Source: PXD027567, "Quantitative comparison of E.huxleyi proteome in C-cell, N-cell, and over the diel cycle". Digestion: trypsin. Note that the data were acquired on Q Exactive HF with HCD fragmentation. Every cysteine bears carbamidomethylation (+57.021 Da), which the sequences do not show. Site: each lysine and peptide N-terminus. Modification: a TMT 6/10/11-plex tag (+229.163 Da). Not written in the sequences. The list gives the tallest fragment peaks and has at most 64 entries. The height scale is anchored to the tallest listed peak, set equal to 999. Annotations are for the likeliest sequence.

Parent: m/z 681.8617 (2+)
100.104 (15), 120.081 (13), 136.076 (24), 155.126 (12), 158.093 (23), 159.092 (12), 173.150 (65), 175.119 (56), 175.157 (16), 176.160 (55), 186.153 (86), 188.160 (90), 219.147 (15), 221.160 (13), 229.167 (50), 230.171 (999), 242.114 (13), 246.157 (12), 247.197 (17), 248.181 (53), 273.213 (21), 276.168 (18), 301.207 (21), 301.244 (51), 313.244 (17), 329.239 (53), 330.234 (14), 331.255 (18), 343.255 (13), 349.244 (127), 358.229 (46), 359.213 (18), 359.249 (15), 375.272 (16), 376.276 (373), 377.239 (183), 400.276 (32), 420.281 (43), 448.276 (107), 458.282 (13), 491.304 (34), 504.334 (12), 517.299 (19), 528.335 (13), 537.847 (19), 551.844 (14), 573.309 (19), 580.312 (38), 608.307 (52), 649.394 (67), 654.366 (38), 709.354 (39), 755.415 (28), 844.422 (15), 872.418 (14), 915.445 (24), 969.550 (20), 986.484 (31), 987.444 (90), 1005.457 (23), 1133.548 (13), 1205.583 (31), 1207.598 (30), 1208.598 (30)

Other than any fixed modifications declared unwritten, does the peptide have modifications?
No, nothing to report.

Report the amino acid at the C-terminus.
K, that is, lysine.

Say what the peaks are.
y1 at 376.276; y2 at 491.304; y3 at 654.366; y4 at 755.415; y5 at 915.445; y6 at 986.484; b1 at 377.239; b2 at 448.276; b3 at 608.307; b4 at 709.354; b5 at 872.418; b6 at 987.444; y1-NH3 at 359.249; a1 at 349.244; a2 at 420.281; a3 at 580.312; a5 at 844.422; immonium F at 120.081; immonium Y at 136.076; whole tag at 230.171

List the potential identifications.
FACTYDK - 99%

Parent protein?
Pyruvate kinase (EHUX00137_LOCUS46389, A0A7S3X5L6), residues 126 to 132; the same sequence is also encoded elsewhere (other genes: 1).

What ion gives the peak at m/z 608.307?
m/z 608.307, ion b3, the first 3 residues (FAC), charge 1+.